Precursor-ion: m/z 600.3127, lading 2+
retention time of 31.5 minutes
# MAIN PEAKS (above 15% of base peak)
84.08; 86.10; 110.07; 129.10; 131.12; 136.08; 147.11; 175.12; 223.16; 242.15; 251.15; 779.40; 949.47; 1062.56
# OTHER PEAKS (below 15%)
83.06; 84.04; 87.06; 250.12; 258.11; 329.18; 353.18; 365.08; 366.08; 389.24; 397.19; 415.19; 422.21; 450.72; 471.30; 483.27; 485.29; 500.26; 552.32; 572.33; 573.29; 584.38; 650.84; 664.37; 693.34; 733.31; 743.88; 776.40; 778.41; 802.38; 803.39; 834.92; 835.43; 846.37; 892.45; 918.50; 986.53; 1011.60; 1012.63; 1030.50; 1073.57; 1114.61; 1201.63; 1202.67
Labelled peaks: Imm-E-H2O = 84.04 | Imm-L/I = 86.10 | Imm-N = 87.06 | Imm-H = 110.07 | Imm-Y = 136.08 | y1 = 175.12 | a2 = 223.16 | b2 = 251.15 | b7-H2O^2 = 397.19 | b4 = 422.21 | y4 = 552.32 | y6 = 778.41 | y7 = 892.45 | y8 = 949.47 | y9 = 1062.56
Putative peptide: HIGNPEYLTR (near certain)
Modified residues: none
Chemical formula: C53H82N16O16
Calculated mass: 1198.6095 Da
Precursor mass error: +1.1 ppm
Bond coverage: 6 of 9
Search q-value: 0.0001
Protein's organism: Mus musculus
Observed mass: 1198.611 Da

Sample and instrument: The sample analysed here came from Mus musculus. Sample conditions: material: nuclear extract; extract: GFP-trap immunoprecipitate. Peptides were generated by digestion with trypsin. Which instrument and fragmentation? Q Exactive HF-X and HCD.